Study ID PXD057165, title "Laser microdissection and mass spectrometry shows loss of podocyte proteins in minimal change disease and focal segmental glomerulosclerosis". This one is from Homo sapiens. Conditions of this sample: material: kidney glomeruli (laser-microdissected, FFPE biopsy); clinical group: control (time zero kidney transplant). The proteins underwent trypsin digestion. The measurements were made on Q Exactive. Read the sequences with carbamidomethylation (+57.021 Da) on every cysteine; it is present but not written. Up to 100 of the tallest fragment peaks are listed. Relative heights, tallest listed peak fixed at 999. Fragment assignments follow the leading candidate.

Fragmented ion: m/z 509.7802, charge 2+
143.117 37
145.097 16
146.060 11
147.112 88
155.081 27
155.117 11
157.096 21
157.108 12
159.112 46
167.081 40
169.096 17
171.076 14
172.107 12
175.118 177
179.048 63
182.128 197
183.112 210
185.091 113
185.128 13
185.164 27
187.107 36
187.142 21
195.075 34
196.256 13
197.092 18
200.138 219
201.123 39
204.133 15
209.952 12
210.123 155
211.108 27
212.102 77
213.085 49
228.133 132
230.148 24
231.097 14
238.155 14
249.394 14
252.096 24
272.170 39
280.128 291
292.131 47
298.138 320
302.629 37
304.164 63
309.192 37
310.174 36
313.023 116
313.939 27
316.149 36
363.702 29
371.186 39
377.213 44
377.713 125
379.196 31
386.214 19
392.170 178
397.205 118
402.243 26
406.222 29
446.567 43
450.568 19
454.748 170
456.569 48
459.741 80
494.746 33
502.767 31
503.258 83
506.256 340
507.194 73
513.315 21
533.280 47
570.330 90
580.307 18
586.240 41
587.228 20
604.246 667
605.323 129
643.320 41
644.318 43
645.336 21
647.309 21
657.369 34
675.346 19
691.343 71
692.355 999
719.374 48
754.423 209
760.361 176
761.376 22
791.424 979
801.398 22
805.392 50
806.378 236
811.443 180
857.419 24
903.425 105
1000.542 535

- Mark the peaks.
  175.118 is y1, 377.213 is y3, 506.256 is y4, 605.323 is y5, 692.355 is y6, 791.424 is y7, 228.133 is b2, 157.108 is y1-H2O, 210.123 is b2-H2O, 211.108 is b2-NH3, 309.192 is b3-H2O, 310.174 is b3-NH3, 397.205 is b4-NH3, 200.138 is a2, 298.138 is int SVE-H2O, 316.149 is int SVE

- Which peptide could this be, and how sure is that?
  #1 QVVSVETTR [99%]

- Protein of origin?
  Echinoderm microtubule-associated protein-like 1 (EML1, O00423), residues 706 to 714.